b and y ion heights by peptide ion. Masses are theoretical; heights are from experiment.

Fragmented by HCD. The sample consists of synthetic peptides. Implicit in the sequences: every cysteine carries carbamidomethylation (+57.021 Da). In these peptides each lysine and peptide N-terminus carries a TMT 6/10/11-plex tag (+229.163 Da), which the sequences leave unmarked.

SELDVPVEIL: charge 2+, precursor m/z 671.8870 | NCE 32
- 132.102 / 6 "y1+"
- 245.186 / 18 "y2+"
- 446.245 / 2 "b2+"
- 559.329 / 3 "b3+"
- 570.350 / 5 "y5+"
- 674.356 / 44 "b4+"
- 773.424 / 100 "b5+"
- 870.477 / 3 "b6+"
- 969.545 / 15 "b7+"
- 1098.588 / 35 "b8+"

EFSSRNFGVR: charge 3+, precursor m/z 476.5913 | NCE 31
- 175.119 / 95 "y1+"
- 239.642 / 4 "y4++"
- 274.187 / 4 "y2+"
- 331.209 / 33 "y3+"
- 359.213 / 33 "b1+"
- 374.714 / 5 "y6++"
- 418.230 / 5 "y7++"
- 418.727 / 32 "b5++"
- 461.746 / 11 "y8++"
- 475.748 / 19 "b6++"
- 478.277 / 33 "y4+"
- 506.281 / 31 "b2+"
- 535.281 / 60 "y9++"
- 549.282 / 11 "b7++"
- 577.793 / 89 "b8++"
- 592.320 / 49 "y5+"
- 593.313 / 48 "b3+"
- 627.327 / 100 "b9++"
- 680.345 / 20 "b4+"

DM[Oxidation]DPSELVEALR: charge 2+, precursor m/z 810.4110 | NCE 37
- 175.119 / 25 "y1+"
- 288.203 / 2 "y2+"
- 345.197 / 18 "b1+"
- 359.240 / 17 "y3+"
- 488.283 / 3 "y4+"
- 492.233 / 1 "b2+"
- 587.351 / 3 "y5+"
- 607.260 / 15 "b3+"
- 700.435 / 9 "y6+"
- 791.344 / 1 "b5+"
- 829.478 / 4 "y7+"
- 916.510 / 2 "y8+"
- 920.387 / 8 "b6+"
- 1013.563 / 100 "y9+"
- 1033.471 / 5 "b7+"
- 1128.589 / 6 "y10+"
- 1132.539 / 1 "b8+"
- 1261.582 / 2 "b9+"

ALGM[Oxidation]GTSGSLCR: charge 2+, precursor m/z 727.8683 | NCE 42
- 175.119 / 57 "y1+"
- 301.207 / 100 "b1+"
- 335.150 / 11 "y2+"
- 414.291 / 33 "b2+"
- 448.234 / 10 "y3+"
- 471.313 / 27 "b3+"
- 535.266 / 4 "y4+"
- 592.287 / 16 "y5+"
- 618.348 / 3 "b4+"
- 675.370 / 3 "b5+"
- 679.319 / 25 "y6+"
- 776.417 / 1 "b6+"
- 780.367 / 5 "y7+"
- 837.388 / 23 "y8+"
- 1007.503 / 2 "b9+"